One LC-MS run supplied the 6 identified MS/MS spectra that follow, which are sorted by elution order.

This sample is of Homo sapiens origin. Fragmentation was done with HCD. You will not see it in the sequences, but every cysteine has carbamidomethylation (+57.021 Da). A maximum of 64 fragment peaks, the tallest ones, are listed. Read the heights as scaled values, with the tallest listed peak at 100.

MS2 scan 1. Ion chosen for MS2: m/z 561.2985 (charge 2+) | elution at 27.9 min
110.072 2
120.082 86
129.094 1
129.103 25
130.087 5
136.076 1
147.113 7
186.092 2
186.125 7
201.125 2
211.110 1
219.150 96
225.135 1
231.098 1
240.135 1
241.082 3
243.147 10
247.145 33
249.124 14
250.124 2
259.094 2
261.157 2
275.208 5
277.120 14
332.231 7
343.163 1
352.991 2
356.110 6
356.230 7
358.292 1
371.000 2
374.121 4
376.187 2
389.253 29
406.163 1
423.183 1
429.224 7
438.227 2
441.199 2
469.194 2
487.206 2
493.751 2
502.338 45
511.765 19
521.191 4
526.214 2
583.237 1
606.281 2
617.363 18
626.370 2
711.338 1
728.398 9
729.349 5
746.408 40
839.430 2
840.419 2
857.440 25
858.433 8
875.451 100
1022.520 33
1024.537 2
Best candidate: VFEEDIGGKK (confidence 99%)
Peak identities: 147.11 y1 +K; 275.21 y2 +K; 332.23 y3 +G; 389.25 y4 +G; 502.34 y5 +I; 617.36 y6 +D; 746.41 y7 +E; 875.45 y8 +E; 438.23 y8^2+; 1022.52 y9 +F; 511.77 y9^2+; 247.15 b2 +VF; 376.19 b3 +E; 129.10 y1-H2O; 130.09 y1-NH3; 728.40 y7-H2O; 857.44 y8-H2O; 429.22 y8-H2O^2+; 219.15 a2; 186.13 int(GK); 231.10 int(EE-CO); 241.08 int(EE-H2O); 243.15 int(GGK); 249.12 int(FE-CO); 259.09 int(EE); 277.12 int(FE); 343.16 int(DIGG); 356.11 int(EED-H2O); 356.23 int(IGGK); 374.12 int(EED); 406.16 int(FEE); 487.21 int(EEDI); 521.19 int(FEED); 120.08 Imm-F

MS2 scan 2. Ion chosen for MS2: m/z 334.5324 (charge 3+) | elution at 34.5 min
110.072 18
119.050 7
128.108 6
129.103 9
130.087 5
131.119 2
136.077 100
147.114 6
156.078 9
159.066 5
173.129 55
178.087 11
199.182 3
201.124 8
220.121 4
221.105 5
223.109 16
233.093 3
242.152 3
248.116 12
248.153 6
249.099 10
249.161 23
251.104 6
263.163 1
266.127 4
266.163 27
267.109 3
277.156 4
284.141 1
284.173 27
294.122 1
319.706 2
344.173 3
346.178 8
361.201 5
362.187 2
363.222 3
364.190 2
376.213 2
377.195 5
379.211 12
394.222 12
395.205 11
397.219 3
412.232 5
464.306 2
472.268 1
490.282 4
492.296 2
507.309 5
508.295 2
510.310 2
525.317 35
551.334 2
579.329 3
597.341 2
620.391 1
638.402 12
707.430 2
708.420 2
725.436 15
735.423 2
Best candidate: LYSILQHK (confidence 99%)
Peak identities: 147.11 y1 +K; 284.17 y2 +H; 412.23 y3 +Q; 525.32 y4 +L; 263.16 y4^2+; 638.40 y5 +I; 319.71 y5^2+; 725.44 y6 +S; 363.22 y6^2+; 277.16 b2 +LY; 364.19 b3 +S; 129.10 y1-H2O; 130.09 y1-NH3; 266.16 y2-H2O; 394.22 y3-H2O; 395.21 y3-NH3; 507.31 y4-H2O; 508.30 y4-NH3; 707.43 y6-H2O; 346.18 b3-H2O; 249.16 a2; 173.13 int(SI-CO); 201.12 int(SI); 223.11 int(YS-CO); 233.09 int(YS-H2O); 242.15 int(LQ); 251.10 int(YS); 266.13 int(QH); 379.21 int(LQH); 492.30 int(ILQH); 110.07 Imm-H; 136.08 Imm-Y

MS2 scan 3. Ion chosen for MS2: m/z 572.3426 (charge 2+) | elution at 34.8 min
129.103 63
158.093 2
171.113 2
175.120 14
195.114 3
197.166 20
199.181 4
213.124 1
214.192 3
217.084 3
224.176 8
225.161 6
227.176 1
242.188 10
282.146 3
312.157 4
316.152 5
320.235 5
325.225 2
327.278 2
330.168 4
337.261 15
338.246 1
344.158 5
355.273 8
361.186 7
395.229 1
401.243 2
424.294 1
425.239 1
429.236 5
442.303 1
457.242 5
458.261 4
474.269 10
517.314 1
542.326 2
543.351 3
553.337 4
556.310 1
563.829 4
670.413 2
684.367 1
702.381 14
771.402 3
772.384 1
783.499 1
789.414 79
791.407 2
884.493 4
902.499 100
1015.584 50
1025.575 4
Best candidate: KLISEVIGER (confidence 99%)
Peak identities: 175.12 y1 +R; 361.19 y3 +GE; 474.27 y4 +I; 702.38 y6 +EV; 789.41 y7 +S; 902.50 y8 +I; 1015.58 y9 +L; 242.19 b2 +KL; 355.27 b3 +I; 442.30 b4 +S; 670.41 b6 +EV; 783.50 b7 +I; 158.09 y1-NH3; 344.16 y3-NH3; 457.24 y4-NH3; 556.31 y5-NH3; 684.37 y6-H2O; 771.40 y7-H2O; 772.38 y7-NH3; 884.49 y8-H2O; 224.18 b2-H2O; 225.16 b2-NH3; 337.26 b3-H2O; 338.25 b3-NH3; 424.29 b4-H2O; 553.34 b5-H2O; 214.19 a2; 327.28 a3; 563.83 p-NH3^2+; 171.11 int(IG); 199.18 int(LI-CO); 217.08 int(SE); 227.18 int(LI); 312.16 int(ISE-H2O); 316.15 int(SEV); 330.17 int(ISE); 429.24 int(ISEV)

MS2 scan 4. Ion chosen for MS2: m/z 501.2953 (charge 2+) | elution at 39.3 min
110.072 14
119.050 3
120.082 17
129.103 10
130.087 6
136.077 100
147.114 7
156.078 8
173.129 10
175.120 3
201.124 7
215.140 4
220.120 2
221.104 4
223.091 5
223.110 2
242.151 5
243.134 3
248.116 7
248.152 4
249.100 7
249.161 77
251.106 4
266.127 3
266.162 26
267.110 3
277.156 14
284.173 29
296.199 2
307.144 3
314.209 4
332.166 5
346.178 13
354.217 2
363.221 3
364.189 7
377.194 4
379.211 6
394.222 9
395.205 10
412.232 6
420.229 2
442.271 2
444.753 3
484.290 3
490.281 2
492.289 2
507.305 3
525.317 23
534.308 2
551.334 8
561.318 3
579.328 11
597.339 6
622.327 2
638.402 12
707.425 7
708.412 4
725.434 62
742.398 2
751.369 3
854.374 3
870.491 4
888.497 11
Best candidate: LYSILQHK (confidence 99%)
Peak identities: 147.11 y1 +K; 284.17 y2 +H; 412.23 y3 +Q; 525.32 y4 +L; 638.40 y5 +I; 725.43 y6 +S; 363.22 y6^2+; 888.50 y7 +Y; 444.75 y7^2+; 277.16 b2 +LY; 364.19 b3 +S; 129.10 y1-H2O; 130.09 y1-NH3; 266.16 y2-H2O; 394.22 y3-H2O; 395.21 y3-NH3; 507.31 y4-H2O; 707.43 y6-H2O; 708.41 y6-NH3; 354.22 y6-H2O^2+; 870.49 y7-H2O; 346.18 b3-H2O; 249.16 a2; 492.29 p-H2O^2+; 173.13 int(SI-CO); 201.12 int(SI); 223.11 int(YS-CO); 242.15 int(LQ); 251.11 int(YS); 266.13 int(QH); 296.20 int(SIL-H2O); 314.21 int(SIL); 379.21 int(LQH); 442.27 int(SILQ); 110.07 Imm-H; 136.08 Imm-Y

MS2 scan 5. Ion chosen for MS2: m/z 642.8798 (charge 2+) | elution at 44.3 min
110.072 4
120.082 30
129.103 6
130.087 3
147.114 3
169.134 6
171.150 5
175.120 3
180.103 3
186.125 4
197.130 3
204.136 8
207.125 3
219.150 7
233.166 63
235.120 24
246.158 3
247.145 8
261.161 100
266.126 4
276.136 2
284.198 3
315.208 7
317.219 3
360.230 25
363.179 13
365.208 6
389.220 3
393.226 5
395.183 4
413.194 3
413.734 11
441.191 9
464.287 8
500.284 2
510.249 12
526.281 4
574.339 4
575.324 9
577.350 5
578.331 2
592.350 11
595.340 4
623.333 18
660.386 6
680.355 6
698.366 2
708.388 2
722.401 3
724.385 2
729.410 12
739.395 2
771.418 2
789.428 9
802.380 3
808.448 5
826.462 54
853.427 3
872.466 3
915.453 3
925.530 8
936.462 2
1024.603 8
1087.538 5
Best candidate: IFVVPHQFIGK (confidence 99%)
Peak identities: 147.11 y1 +K; 204.14 y2 +G; 317.22 y3 +I; 464.29 y4 +F; 592.35 y5 +Q; 729.41 y6 +H; 365.21 y6^2+; 826.46 y7 +P; 413.73 y7^2+; 925.53 y8 +V; 1024.60 y9 +V; 261.16 b2 +IF; 360.23 b3 +V; 129.10 y1-H2O; 130.09 y1-NH3; 186.13 y2-H2O; 575.32 y5-NH3; 233.17 a2; 169.13 int(VP-CO); 197.13 int(VP); 207.13 int(PH-CO); 219.15 int(FV-CO); 235.12 int(PH); 247.15 int(FV); 266.13 int(HQ); 276.14 int(QF); 363.18 int(PHQ); 389.22 int(QFI); 413.19 int(HQF); 510.25 int(PHQF); 526.28 int(HQFI); 623.33 int(PHQFI); 680.36 int(PHQFIG); 110.07 Imm-H; 120.08 Imm-F

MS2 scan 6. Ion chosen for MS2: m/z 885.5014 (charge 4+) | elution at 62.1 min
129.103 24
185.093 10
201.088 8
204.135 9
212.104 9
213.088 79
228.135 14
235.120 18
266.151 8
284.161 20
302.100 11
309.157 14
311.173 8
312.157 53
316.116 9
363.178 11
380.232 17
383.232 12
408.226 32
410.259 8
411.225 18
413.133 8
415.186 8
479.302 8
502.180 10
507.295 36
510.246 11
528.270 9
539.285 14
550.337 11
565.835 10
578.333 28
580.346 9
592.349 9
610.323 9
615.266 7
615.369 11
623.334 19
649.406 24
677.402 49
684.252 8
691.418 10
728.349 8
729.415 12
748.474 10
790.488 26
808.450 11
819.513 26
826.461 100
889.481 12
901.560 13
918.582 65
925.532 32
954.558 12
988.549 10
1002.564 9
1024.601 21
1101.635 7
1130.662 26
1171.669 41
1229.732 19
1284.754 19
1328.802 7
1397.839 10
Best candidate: KLPPNVVAVPDVVQAAEDADILIFVVPHQFIGK (confidence 99%)
Peak identities: 204.14 y2 +GK; 592.35 y5 +QFI; 729.42 y6 +H; 826.46 y7 +P; 925.53 y8 +V; 1024.60 y9 +V; 1171.67 y10 +F; 1284.75 y11 +I; 1397.84 y12 +L; 550.34 b5; 649.41 b6 +V; 748.47 b7 +V; 819.51 b8 +A; 410.26 b8^2+; 918.58 b9 +V; 1130.66 b11 +PD; 565.84 b11^2+; 1229.73 b12 +V; 615.37 b12^2+; 1328.80 b13 +V; 129.10 y1-H2O; 901.56 b9-NH3; 185.09 int(PD-CO); 201.09 int(AE); 212.10 int(PN); 213.09 int(PD); 228.14 int(VQ); 235.12 int(PH); 302.10 int(DAD); 309.16 int(PPN); 311.17 int(PNV); 312.16 int(VPD); 316.12 int(AED); 363.18 int(PHQ); 408.23 int(PPNV); 411.23 int(VPDV); 415.19 int(DADI); 507.30 int(PPNVV); 510.25 int(PHQF); 539.29 int(PDVVQ); 578.33 int(PPNVVA); 580.35 int(PNVVAV); 610.32 int(PDVVQA); 623.33 int(PHQFI)